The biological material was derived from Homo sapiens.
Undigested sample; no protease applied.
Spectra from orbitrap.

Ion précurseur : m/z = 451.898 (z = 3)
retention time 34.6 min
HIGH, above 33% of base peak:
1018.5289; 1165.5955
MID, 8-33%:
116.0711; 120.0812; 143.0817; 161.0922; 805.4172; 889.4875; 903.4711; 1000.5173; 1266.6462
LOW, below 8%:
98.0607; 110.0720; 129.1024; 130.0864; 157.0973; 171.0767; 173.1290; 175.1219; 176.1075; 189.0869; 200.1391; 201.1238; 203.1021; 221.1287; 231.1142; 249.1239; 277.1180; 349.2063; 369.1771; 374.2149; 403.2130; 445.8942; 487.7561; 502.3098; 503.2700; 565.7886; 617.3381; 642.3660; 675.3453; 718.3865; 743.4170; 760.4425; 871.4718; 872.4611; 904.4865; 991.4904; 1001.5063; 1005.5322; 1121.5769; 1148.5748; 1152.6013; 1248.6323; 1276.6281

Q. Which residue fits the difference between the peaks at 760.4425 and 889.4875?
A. The difference is 129.0450, which corresponds to glutamate (E), residue mass 129.0426.

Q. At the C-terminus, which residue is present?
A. R, that is, arginine.

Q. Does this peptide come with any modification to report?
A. No modification to report.

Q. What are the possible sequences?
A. STFEETNRTLR (99%)

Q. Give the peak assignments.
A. 175.1219 y1, 760.4425 y6, 889.4875 y7, 1018.5289 y8, 1165.5955 y9, 1266.6462 y10, 189.0869 b2, 642.3660 y5-NH3, 743.4170 y6-NH3, 871.4718 y7-H2O, 872.4611 y7-NH3, 1000.5173 y8-H2O, 1001.5063 y8-NH3, 1148.5748 y9-NH3, 1248.6323 y10-H2O, 171.0767 b2-H2O, 161.0922 a2, 445.8942 p-H2O 3+, 221.1287 int. TF-CO, 231.1142 int. TF-H2O, 249.1239 int. TF, 277.1180 int. FE, 120.0812 immonium F
Apparently also in the isolation window: TTFTVSTDKAQR (3+, m/z 452.24): 203.1021 b2, 374.2149 y3, 502.3098 y4, 617.3381 y5, 718.3865 y6, 805.4172 y7, 904.4865 y8, 1005.5322 y9, 1152.6013 y10